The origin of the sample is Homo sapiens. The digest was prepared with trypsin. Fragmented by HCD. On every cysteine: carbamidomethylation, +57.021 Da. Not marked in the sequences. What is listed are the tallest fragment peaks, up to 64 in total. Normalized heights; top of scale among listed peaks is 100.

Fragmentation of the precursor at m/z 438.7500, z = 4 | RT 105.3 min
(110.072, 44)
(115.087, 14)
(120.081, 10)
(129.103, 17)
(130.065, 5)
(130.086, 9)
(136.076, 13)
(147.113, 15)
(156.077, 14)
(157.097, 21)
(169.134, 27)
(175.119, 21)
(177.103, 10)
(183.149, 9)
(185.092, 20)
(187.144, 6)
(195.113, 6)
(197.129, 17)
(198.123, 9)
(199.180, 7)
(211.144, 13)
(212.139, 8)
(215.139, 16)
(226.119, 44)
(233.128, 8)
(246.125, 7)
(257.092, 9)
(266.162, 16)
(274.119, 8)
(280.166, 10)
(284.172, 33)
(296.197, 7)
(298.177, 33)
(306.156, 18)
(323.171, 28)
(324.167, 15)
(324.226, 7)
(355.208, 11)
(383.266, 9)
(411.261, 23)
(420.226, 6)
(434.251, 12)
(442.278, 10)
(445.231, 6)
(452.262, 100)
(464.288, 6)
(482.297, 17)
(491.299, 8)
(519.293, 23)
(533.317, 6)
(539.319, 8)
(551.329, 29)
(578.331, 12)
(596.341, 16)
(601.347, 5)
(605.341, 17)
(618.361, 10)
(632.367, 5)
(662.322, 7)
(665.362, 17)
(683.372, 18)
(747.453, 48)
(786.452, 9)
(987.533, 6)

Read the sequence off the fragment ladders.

Converting the precursor at m/z 438.7500 (4+) to neutral mass gives 1750.971 Da.

y series, C-terminal end first, starting from the mass of water plus a proton (19.018):
y1 147.113: +128.095 = K
y2 284.172: +137.059 = H
y3 355.208: +71.036 = A
y4 452.262: +97.054 = P
y5 551.329: +99.067 = V
y7 747.453: +196.124 = perhaps P + V (order unknown)
MH+ exceeds the last y ion by 1004.53, corresponding to a gap, not read here

For the b series, read from the N-terminus and start from a proton (1.007):
b2 185.092: +184.085 = perhaps P + S (order unknown)
b3 298.177: +113.085 = L/I
b4 411.261: +113.084 = L/I
b5 482.297: +71.036 = A
b6 539.319: +57.022 = G
b7 596.341: +57.022 = G
b8 683.372: +87.031 = S

The complement of y 747.453 lies 322.16 from b 683.372: a gap, not read here

What the steps support is <184.085>LLAGGS<322.16><196.124>VPAHK; they leave the rest open. Each L may be isoleucine.

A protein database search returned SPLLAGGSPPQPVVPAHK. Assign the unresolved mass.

SP accounts for the 184.085 gap (calc. 184.085).
PPQ accounts for the 322.16 gap (calc. 322.164).
PV accounts for the 196.124 gap (calc. 196.121).
Total: 1750.973 Da calculated, 1750.971 Da from the precursor.

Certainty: almost certain, 99%
Peaks accounted for: 147.11 is y1 | 284.17 is y2 | 355.21 is y3 | 452.26 is y4 | 551.33 is y5 | 747.45 is y7 | 185.09 is b2 | 298.18 is b3 | 411.26 is b4 | 482.30 is b5 | 539.32 is b6 | 596.34 is b7 | 683.37 is b8 | 129.10 is y1-H2O | 130.09 is y1-NH3 | 266.16 is y2-H2O | 280.17 is b3-H2O | 464.29 is b5-H2O | 578.33 is b7-H2O | 665.36 is b8-H2O | 987.53 is b11-H2O | 157.10 is a2 | 383.27 is a4 | 434.25 is parent-H2O(4+) | 169.13 is int. PV-CO | 183.15 is int. PL-CO | 195.11 is int. PP | 197.13 is int. PV | 198.12 is int. PQ-CO | 211.14 is int. PL | 226.12 is int. PQ | 296.20 is int. PVV | 306.16 is int. PAH | 323.17 is int. PPQ | 324.23 is int. PLL | 420.23 is int. PPQP | 519.29 is int. PPQPV | 601.35 is int. PVVPAH | 618.36 is int. PPQPVV | 110.07 is Imm-H